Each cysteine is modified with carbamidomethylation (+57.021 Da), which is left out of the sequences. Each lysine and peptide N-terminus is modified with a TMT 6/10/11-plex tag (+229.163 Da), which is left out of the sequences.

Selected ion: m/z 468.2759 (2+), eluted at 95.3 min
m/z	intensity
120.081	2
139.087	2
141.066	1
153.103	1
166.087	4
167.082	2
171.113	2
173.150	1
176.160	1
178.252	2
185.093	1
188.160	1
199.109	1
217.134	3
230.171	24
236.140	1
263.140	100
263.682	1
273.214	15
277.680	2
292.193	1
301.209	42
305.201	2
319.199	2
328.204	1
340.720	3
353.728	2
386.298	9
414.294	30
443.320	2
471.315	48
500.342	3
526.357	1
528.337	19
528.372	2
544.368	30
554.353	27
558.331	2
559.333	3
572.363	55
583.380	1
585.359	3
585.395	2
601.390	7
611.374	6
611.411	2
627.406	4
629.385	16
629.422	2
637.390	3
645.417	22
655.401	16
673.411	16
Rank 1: ALGTTPF, probability 98%
Mods: only the fixed ones | Formula: C41[13C]4H71N8[15N]O12 | Calculated mass: 934.5327 Da | Cleavages seen: 6 of 6 | Taxon: Desulfitobacterium hafniense | Termini: one end was not made by the enzyme | Order taken from the database: none
Peaks accounted for: 120.08 imm F; 166.09 y1; 171.11 internal LG; 199.11 internal TP; 230.17 whole tag; 263.14 y2; 273.21 a1; 301.21 b1; 386.30 a2; 414.29 b2; 443.32 a3; 471.32 b3; 544.37 a4; 554.35 b4-H2O; 572.36 b4; 645.42 a5; 655.40 b5-H2O; 673.41 b5

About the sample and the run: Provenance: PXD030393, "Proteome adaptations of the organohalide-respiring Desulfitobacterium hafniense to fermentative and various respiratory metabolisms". Origin (species): Desulfitobacterium hafniense DCB-2. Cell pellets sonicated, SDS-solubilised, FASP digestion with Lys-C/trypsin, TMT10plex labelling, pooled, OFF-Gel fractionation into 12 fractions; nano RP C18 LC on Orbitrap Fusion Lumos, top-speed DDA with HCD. Experimental condition: strain: DCB-2; material: cells; extract: OFF-Gel peptide fraction; fraction: 04. Proteolysis: trypsin. Precursors were fragmented using HCD; instrument: Orbitrap Fusion Lumos.